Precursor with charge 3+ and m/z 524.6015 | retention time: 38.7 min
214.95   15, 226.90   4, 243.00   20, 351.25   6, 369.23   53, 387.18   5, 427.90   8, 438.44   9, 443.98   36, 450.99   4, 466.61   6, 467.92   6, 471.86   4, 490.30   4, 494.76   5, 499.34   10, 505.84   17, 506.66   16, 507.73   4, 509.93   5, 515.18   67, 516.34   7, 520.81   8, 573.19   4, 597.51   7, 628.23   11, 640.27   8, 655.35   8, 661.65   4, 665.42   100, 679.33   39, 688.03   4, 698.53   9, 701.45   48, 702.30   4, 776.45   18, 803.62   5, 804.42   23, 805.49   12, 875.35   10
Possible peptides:
1. DVATKVGEAWQDRP, possible, 60%
What each peak is: 214.95 b2, 351.25 y5 2+, 369.23 b4-H2O or y3-H2O, 515.18 y4 or b5, 679.33 y12 2+, 701.45 y5, 702.30 y5 13C

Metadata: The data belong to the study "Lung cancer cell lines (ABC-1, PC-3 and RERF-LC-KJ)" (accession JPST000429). Taxon: Homo sapiens. Recorded for this sample: strain: ABC-1; material: cells; health: lung adenocarcinoma. The proteins underwent trypsin digestion. Fragmentation: CID; instrument: LTQ Orbitrap. The fragment scans are low resolution (about ±0.5 m/z).